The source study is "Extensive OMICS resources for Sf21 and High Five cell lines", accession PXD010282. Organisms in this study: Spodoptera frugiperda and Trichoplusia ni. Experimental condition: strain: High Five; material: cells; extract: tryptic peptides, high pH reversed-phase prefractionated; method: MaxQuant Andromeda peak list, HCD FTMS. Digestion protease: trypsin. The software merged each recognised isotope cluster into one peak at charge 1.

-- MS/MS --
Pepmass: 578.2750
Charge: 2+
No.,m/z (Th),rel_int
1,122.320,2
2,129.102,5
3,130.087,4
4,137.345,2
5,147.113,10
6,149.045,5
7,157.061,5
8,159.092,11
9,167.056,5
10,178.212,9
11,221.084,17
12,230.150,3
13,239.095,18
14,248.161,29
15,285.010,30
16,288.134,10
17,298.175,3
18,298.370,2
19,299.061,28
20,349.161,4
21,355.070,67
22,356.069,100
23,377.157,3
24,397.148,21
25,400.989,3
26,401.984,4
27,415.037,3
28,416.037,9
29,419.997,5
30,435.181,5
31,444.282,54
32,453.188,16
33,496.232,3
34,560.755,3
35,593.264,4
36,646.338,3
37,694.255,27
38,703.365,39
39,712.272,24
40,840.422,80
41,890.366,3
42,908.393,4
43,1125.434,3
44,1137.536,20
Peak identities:
147.113: y1
248.161: y2
444.282: y4
646.338: y6
703.365: y7
840.422: y8
453.188: b3
712.272: b6
908.393: b8
129.102: y1-H2O
130.087: y1-NH3
230.150: y2-H2O
435.181: b3-H2O
694.255: b6-H2O
890.366: b8-H2O
288.134: a2
298.175: PVT internal
397.148: HGSD internal
159.092: imm. W
Proposed peptide: EWHGSDPVTK, very strong, 99%
Mods: none; Theoretical neutral mass: 1154.5356 Da; Mass error: -0.2 ppm; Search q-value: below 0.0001; Species: Trichoplusia ni; Measured neutral mass: 1154.535 Da; Stretches of unproven order: E1-W2, S5-D6, P7-V8